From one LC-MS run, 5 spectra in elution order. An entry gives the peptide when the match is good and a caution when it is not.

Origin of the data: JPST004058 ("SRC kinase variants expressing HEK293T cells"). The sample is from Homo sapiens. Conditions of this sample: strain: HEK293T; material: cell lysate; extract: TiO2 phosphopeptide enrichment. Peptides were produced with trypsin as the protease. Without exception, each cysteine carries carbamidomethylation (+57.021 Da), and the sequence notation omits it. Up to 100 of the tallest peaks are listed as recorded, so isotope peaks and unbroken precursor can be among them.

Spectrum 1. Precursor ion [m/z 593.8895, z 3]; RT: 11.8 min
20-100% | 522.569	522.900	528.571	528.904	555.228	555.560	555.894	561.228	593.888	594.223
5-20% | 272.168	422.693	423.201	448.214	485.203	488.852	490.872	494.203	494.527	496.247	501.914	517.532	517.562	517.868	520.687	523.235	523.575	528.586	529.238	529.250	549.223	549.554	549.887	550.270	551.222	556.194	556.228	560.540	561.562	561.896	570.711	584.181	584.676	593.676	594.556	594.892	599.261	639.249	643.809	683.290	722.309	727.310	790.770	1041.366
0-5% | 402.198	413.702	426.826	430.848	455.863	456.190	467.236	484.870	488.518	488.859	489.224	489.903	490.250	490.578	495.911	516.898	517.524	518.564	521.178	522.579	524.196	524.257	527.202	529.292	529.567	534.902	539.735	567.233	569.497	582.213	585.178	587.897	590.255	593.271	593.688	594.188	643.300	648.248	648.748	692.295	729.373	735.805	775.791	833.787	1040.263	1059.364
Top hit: unassigned
Observed mass: 1778.647 Da

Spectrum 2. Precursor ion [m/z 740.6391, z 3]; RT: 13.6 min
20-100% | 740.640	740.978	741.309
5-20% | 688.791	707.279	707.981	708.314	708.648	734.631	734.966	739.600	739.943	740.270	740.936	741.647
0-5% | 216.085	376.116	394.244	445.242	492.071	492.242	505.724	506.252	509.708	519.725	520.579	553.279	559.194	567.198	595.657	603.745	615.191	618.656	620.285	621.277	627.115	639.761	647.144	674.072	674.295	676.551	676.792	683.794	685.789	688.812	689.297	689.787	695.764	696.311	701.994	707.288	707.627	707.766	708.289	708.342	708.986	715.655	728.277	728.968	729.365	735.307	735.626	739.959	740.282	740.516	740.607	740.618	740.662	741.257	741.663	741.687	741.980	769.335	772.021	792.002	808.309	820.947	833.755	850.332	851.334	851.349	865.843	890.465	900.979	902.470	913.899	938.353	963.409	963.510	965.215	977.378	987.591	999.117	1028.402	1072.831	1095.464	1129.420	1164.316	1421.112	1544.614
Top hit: no reliable match
Observed mass: 2218.895 Da

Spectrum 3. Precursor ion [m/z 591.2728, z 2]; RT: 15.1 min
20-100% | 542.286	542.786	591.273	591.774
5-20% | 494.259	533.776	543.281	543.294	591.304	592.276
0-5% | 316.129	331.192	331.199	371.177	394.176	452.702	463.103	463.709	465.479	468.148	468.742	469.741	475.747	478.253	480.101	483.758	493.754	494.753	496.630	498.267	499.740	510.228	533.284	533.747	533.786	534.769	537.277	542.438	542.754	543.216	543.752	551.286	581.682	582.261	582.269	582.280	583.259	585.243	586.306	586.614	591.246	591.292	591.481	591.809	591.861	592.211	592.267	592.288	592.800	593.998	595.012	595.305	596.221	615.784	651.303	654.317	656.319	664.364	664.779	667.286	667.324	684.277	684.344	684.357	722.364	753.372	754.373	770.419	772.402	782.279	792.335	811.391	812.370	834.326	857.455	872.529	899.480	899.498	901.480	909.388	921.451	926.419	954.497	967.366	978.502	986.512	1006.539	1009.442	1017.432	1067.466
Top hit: PSANKWS(+79.97)PSK
Conf.: 0.98
Formula: C49H77N14O18P; Precursor mass error: +2.8 ppm; Share of listed intensity explained: 46%; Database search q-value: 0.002; Protein match: Junctophilin-1 (JPH1, Q9HDC5); Observed mass: 1180.531 Da
Ion assignments: 331.199: y3, 463.709: y7^2, 493.754: y9-98^2, 498.267: b5, 533.747: y9-18^2, 542.286: prec-98^2, 542.754: y9^2, 542.786: prec-98^2+i, 582.269: prec-18^2, 586.306: y5-98, 591.273: prec^2, 596.221: internal-NKWS(+79.97), 667.324: b6-17, 684.277: y5, 684.344: b6, 753.372: b7-98, 754.373: b7-98+i, 812.370: y6, 834.326: b7-17, 899.480: y8-98, 909.388: y7-17, 926.419: y7, 986.512: y9-98, 1017.432: b9-18, 1067.466: y9-17

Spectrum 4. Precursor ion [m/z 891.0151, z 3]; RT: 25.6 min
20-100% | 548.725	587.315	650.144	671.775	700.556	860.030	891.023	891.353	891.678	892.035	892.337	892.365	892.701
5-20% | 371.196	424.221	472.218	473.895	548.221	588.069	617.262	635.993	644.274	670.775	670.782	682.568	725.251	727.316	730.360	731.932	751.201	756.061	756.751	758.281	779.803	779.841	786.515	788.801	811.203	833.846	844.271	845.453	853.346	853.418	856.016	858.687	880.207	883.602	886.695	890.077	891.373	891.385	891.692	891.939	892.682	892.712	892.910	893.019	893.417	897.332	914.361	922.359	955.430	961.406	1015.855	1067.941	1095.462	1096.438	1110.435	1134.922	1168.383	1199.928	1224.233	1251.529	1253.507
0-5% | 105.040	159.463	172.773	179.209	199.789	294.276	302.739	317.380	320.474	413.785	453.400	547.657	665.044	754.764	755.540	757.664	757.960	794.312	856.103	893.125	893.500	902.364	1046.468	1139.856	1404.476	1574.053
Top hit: S(+79.97)RSLSNS(+79.97)NPDISGTPTS(+79.97)PDDEVR
Conf.: 0.15
Other candidates: SRSLS(+79.97)NS(+79.97)NPDISGTPTS(+79.97)PDDEVR (0.10); S(+79.97)RSLS(+79.97)NSNPDISGTPTS(+79.97)PDDEVR (0.05); SRS(+79.97)LSNS(+79.97)NPDISGTPTS(+79.97)PDDEVR (0.05)
Observed mass: 2670.023 Da
Ion assignments for the leading candidate: 548.221: y9^2, 617.262: b11-98^2, 670.775: y12^2, 727.316: y13^2, 779.803: b14-18^2, 788.801: b14^2, 794.312: b7-98, 891.023: prec^3, 897.332: y7, 922.359: b17-98^2, 1134.922: b20^2, 1253.507: y11

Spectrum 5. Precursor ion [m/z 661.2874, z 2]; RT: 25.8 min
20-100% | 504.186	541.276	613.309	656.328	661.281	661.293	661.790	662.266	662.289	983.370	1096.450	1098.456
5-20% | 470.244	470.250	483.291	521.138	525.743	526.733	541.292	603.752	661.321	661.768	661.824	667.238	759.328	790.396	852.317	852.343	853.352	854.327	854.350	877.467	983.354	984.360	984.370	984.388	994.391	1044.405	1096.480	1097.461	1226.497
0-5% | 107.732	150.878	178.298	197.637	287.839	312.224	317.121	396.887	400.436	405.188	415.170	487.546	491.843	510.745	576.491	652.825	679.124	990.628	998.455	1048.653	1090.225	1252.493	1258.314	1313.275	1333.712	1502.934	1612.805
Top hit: PQLMANYY(+79.97)NK
Conf.: 0.95
Formula: C56H85N14O19PS; Precursor mass error: +2.2 ppm; Share of listed intensity explained: 25%; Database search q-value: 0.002; Protein match: Eukaryotic translation initiation factor 3 subunit A (EIF3A, Q14152); Observed mass: 1320.560 Da
Ion assignments: 470.244: b4, 504.186: y3, 541.276: b5, 661.281: prec^2, 667.238: y4, 852.317: y6, 983.370: y7, 984.370: y7+i, 1044.405: b8-17, 1096.450: y8, 1097.461: y8+i